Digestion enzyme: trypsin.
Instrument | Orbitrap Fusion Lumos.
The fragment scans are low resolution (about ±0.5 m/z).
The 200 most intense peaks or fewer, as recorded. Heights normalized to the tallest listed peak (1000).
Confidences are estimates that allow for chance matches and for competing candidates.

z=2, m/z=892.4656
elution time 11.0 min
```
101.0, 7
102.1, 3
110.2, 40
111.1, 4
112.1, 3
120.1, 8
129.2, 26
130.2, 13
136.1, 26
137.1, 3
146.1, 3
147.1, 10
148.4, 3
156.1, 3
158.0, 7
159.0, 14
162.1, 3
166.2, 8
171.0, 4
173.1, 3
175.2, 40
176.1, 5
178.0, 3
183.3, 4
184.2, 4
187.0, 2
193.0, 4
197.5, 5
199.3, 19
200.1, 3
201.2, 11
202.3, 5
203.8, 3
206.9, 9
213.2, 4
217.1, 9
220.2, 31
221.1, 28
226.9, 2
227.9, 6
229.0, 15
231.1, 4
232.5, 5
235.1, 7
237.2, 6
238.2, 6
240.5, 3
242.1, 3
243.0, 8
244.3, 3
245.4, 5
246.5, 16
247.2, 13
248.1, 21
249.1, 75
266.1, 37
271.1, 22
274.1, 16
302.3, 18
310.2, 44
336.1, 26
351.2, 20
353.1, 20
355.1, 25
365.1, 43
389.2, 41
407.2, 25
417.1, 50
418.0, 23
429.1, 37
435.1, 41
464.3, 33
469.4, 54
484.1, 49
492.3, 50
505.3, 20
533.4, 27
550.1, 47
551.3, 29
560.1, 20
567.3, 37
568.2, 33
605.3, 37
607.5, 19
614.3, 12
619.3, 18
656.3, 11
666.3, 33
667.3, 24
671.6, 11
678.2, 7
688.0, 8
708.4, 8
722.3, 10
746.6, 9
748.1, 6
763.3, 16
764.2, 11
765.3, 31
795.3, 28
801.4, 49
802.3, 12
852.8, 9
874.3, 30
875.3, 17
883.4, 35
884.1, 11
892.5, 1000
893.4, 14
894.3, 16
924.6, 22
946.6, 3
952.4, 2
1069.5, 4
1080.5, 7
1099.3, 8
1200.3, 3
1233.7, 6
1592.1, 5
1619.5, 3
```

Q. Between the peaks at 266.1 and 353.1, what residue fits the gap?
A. Peak-to-peak difference 87.0; matches serine (S), residue mass 87.0.

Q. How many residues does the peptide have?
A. Peptide length = 15 residues.

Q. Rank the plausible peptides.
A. QHSVVPLEEVVQEYK
Conf.: 99%

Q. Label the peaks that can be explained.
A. 101.0 [a1+], 110.2 [imm(H)], 129.2 [y1-H2O+], 136.1 [imm(Y)], 147.1 [y1+], 238.2 [a2+], 248.1 [b2-H2O+], 249.1 [b2-NH3+], 266.1 [b2+], 310.2 [y2+], 336.1 [b3-NH3+], 353.1 [b3+], 435.1 [b4-NH3+], 567.3 [y4+], 666.3 [y5+], 765.3 [y6+], 883.4 [parent-H2O++], 1233.7 [y10+]